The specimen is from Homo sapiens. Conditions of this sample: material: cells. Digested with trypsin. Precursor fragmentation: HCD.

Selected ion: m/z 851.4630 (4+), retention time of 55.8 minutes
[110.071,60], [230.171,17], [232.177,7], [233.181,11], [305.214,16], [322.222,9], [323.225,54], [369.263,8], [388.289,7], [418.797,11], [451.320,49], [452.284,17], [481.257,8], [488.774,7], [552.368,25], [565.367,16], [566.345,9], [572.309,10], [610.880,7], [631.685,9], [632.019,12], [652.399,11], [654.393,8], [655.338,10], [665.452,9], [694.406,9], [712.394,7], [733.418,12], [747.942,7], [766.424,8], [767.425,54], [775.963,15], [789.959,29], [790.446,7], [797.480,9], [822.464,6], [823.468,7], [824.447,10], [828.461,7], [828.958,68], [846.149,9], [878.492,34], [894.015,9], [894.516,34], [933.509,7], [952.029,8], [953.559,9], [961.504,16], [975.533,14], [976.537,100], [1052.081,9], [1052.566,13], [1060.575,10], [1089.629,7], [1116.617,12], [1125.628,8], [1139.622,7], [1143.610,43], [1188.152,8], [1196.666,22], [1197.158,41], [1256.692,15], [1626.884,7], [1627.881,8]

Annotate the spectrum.
| m/z | ion |
|---|---|
| 451.320 | y1 |
| 552.368 | y2 |
| 665.452 | y3 |
| 953.559 | y6 |
| 1139.622 | y8 |
| 369.263 | b1(2+) |
| 418.797 | b2(2+) |
| 610.880 | b6(2+) |
| 654.393 | b7(2+) |
| 828.958 | b10(2+) |
| 878.492 | b11(2+) |
| 631.685 | b12(3+) |
| 712.394 | b14(3+) |
| 110.071 | imm H |
| 305.214 | cleaved tag |
| 632.019 | b12(3+) iso1 |

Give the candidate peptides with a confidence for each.
[TMTpro]-K[TMTpro]VPSEASFSDVHLEEGESNSLTK[TMTpro]
Reliability: 0.99

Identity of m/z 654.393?
Ion b7(2+) is the peak at m/z 654.393: the first 7 residues (KVPSEAS), charge 2+.